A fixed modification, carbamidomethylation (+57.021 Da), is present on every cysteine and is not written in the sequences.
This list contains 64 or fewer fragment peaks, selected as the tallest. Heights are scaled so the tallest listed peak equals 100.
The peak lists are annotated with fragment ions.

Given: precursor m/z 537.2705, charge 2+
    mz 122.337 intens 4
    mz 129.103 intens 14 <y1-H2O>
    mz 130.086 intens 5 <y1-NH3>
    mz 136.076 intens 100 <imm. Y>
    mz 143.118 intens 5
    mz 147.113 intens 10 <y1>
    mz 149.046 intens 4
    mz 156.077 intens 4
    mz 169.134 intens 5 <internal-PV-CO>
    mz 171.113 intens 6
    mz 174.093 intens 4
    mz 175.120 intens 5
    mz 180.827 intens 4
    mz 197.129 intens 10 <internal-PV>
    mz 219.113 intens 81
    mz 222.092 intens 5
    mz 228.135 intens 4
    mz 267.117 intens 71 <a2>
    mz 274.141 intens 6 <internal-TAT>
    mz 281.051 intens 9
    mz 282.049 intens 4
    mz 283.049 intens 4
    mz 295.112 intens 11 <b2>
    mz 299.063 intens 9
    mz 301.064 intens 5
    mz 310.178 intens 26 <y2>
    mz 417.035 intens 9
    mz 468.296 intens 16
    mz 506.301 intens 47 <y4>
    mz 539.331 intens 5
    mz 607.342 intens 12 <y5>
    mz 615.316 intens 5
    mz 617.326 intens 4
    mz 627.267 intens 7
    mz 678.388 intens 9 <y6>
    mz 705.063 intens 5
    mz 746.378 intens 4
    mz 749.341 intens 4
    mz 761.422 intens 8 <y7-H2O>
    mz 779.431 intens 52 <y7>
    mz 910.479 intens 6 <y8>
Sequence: YMTATPVYK (0.99)
Modifications: none | Chemical formula: C50H76N10O14S | Calculated monoisotopic mass: 1072.5263 Da | Mass error: +0.1 ppm | Backbone bonds with an ion: 7 of 8 | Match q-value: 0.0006 | Neutral mass: 1072.526 Da

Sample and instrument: Sample conditions: organism: Plasmodium falciparum; strain: NF54; extract: streptavidin pull-down of biotinylated proteins; method: nanoLC-MS/MS Orbitrap Exploris 480 DDA positive mode. enzyme=trypsin. How were the ions fragmented? By HCD.